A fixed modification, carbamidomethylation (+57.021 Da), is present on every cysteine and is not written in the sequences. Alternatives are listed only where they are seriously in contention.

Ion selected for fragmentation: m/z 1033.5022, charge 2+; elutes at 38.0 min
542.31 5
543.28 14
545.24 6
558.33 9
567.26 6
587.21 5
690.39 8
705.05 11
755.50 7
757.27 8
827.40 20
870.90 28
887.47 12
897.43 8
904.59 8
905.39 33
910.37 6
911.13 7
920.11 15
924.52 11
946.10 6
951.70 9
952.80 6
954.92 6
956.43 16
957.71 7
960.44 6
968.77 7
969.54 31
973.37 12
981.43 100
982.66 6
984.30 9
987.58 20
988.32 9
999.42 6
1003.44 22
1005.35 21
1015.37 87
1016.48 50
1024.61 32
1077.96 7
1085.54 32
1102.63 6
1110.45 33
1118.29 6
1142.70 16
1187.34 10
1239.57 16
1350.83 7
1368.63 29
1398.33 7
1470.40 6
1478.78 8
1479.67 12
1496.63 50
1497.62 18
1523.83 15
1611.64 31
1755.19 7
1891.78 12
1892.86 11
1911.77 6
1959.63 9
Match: VKVKDQEEEGPHFCAHR (secure)
Calculated monoisotopic mass: 2064.9800 Da | Precursor mass error: +4.8 ppm | Protein: Galectin-3-binding protein (CANT1, A0A8C0RWJ2) | Location: 536-552 | Precursor neutral mass: 2064.990 Da
Peak labels:
542.31 → a5
543.28 → y4
690.39 → y5
827.40 → y6 or b7
920.11 → y15^2
924.52 → y7
956.43 → b8
981.43 → y8
984.30 → y16^2
1024.61 → p-H2O^2
1085.54 → b9
1110.45 → y9
1142.70 → b10
1239.57 → y10 or b11
1368.63 → y11
1479.67 → y12-NH3
1496.63 → y12
1497.62 → y12+i
1523.83 → b13
1611.64 → y13
1891.78 → b16
1892.86 → b16+i

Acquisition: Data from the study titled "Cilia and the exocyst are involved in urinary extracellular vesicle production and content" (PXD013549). The biological source of the sample is Canis lupus familiaris. Conditions of this sample: strain: MDCK; material: extracellular vesicles from conditioned medium; medium: MEM with 5% exosome-depleted FBS; extract: ultracentrifugation pellet, tryptic digest. The protease here was trypsin. Note that the instrument was LTQ Orbitrap Elite. Fragments were measured at unit resolution, so match them within 0.5 m/z.